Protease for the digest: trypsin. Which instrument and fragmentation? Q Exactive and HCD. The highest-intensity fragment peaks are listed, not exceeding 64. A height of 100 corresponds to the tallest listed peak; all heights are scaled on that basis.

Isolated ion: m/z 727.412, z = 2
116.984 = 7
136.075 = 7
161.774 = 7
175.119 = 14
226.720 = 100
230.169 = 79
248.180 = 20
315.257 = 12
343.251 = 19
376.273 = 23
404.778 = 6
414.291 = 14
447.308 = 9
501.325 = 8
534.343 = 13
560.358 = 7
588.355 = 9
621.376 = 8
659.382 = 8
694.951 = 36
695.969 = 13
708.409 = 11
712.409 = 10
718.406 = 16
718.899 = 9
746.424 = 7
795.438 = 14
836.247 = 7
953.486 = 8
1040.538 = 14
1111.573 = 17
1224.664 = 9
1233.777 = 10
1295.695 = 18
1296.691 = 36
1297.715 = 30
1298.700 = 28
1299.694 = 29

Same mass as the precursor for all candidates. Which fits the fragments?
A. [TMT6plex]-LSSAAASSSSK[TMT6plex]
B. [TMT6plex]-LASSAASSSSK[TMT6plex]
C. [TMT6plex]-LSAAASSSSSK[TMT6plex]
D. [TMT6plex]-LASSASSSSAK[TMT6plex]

D, that is, [TMT6plex]-LASSASSSSAK[TMT6plex]. Matches among the b and y ions: 6 for A, 10 for B, 5 for C and 14 for D.

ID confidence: confident
Peaks accounted for: 230.17 (intact tag), 315.26 (a1), 343.25 (b1), 376.27 (y1), 414.29 (b2), 447.31 (y2), 501.33 (b3), 534.34 (y3), 560.36 (a4), 588.36 (b4), 621.38 (y4), 659.38 (b5), 708.41 (y5), 718.41 (precursor-18^2+), 718.90 (precursor-17^2+), 746.42 (b6), 795.44 (y6), 1040.54 (y9), 1111.57 (y10)